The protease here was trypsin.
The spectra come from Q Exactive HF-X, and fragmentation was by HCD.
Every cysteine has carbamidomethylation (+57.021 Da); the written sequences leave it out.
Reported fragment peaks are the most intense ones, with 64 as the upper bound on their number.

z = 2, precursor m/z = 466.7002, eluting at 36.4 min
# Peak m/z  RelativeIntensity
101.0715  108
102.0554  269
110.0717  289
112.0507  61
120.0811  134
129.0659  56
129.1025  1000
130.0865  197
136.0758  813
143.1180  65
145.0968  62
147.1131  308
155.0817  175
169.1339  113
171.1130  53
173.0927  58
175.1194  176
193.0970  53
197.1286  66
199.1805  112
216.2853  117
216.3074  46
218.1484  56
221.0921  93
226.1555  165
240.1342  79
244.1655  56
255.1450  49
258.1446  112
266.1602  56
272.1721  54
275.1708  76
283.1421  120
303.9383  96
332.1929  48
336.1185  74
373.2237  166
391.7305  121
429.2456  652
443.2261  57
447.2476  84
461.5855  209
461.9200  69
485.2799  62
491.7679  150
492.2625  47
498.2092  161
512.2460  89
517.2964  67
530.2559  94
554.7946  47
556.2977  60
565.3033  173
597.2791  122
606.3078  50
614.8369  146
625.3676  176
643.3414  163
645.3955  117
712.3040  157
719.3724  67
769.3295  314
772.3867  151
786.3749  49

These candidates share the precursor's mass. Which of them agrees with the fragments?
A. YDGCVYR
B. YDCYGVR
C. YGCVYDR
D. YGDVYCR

The answer is D. How many b and y ions does each candidate match? 4 for A, 2 for B, 4 for C and 7 for D.

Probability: 99%
Marked peaks: 175.12 y1+, 498.21 y3+, 597.28 y4+, 712.30 y5+, 769.33 y6+, 221.09 b2+, 336.12 b3+, 193.10 a2+, 136.08 imm Y